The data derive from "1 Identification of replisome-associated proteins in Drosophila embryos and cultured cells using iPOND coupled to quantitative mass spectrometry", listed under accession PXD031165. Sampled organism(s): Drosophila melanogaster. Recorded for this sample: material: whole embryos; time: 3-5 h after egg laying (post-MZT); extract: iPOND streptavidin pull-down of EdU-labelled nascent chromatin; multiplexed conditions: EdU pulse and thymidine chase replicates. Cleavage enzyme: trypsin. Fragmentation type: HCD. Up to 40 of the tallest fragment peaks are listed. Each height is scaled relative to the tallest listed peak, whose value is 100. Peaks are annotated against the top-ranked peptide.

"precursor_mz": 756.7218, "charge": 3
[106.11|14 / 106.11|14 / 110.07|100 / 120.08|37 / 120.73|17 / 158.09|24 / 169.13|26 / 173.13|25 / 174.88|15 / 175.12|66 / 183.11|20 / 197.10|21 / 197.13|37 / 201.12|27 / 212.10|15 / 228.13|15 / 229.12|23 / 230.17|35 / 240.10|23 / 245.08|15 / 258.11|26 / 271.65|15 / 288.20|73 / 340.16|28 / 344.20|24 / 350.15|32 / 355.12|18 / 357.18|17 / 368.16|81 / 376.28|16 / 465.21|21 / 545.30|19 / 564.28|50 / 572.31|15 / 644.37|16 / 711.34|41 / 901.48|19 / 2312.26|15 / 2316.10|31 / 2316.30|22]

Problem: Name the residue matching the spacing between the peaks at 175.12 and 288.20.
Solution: Subtraction gives 113.08, which matches the residue mass of leucine or isoleucine (L/I) (113.08).

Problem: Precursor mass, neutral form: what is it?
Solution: First m/z − 1.00728, then × 3: 2267.144 Da.

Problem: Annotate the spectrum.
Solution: 175.12 y1 +R; 288.20 y2 +L; 545.30 y4 +QE; 644.37 y5 +V; 901.48 y7 +EQ; 368.16 b3 +[+42.0106]-TSH; 465.21 b4 +P; 564.28 b5 +V; 711.34 b6 +F; 158.09 y1-NH3; 350.15 b3-H2O; 340.16 a3; 169.13 internal PV-CO; 173.13 internal LS-CO; 183.11 internal LS-H2O; 197.13 internal PV; 201.12 internal LS; 228.13 internal QV; 229.12 internal ID; 240.10 internal EQ-H2O; 245.08 internal DE; 258.11 internal EQ; 344.20 internal PVF; 357.18 internal EQV; 572.31 internal PVFID; 110.07 H immonium; 120.08 F immonium

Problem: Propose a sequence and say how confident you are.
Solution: [+42.0106]-TSHPVFIDLSLDEQVQELR (99%)